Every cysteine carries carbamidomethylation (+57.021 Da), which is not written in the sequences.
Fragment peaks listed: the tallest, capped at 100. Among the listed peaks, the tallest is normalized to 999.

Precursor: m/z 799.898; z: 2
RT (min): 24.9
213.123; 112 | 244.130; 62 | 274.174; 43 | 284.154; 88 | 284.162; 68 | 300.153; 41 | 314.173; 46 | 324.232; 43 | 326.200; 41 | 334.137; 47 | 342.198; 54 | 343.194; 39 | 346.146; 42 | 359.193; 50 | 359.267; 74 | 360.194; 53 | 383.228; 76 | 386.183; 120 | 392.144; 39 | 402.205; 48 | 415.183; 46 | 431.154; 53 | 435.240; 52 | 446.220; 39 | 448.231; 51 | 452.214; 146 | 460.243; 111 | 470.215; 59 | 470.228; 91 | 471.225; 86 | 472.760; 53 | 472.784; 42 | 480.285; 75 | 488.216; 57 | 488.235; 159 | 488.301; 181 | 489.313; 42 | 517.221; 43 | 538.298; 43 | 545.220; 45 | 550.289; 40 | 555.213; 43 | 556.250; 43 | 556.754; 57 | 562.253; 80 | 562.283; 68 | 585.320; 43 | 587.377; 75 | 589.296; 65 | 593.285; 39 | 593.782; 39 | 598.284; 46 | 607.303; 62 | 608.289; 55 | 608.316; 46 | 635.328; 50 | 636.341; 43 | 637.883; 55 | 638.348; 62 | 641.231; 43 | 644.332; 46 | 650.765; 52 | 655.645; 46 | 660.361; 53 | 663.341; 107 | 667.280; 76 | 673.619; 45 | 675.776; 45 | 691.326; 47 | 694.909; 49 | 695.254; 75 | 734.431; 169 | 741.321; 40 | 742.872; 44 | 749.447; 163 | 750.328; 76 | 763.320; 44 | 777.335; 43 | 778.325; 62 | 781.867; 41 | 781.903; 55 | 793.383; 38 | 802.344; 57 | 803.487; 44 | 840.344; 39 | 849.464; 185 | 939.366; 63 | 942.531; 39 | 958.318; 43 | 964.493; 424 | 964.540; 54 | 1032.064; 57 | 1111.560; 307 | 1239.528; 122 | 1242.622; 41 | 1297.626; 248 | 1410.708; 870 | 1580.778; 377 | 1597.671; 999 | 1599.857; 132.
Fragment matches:
mz,ion
1410.708,y12
964.493,y8
1111.560,y9
1297.626,y11
849.464,y7
488.301,y4
734.431,y6
488.235,b5
470.228,b5-H2O
750.328,b7
587.377,y5
359.267,y3
284.162,b3-H2O
342.198,VEL internal
359.193,b4
334.137,GEF internal
274.174,a3
300.153,LGE internal
392.144,EFD internal
Top candidate: STLGEFDDFVELVK
Assignment confidence: 0.99
Elemental formula: C73H111N15O25 | Calculated mass: 1597.7876 Da | Backbone bonds with an ion: 10 of 13 | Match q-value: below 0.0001 | Protein match: Radical SAM domain protein (Amuc_0792, B2UQ91) | Position in protein: 166-179 | Taxon: Akkermansia muciniphila | Neutral mass: 1597.781 Da | Order taken from the database: S1-T2, L12-K14

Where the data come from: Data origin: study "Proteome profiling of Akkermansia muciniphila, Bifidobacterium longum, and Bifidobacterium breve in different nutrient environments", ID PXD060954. Species: Akkermansia muciniphila ATCC BAA-835. Recorded for this sample: strain: ATCC BAA-835; treatment: monoculture; medium: BHI base medium; material: cell pellet; time: 24 h. Cleaved with trypsin. The instrument used was timsTOF Pro.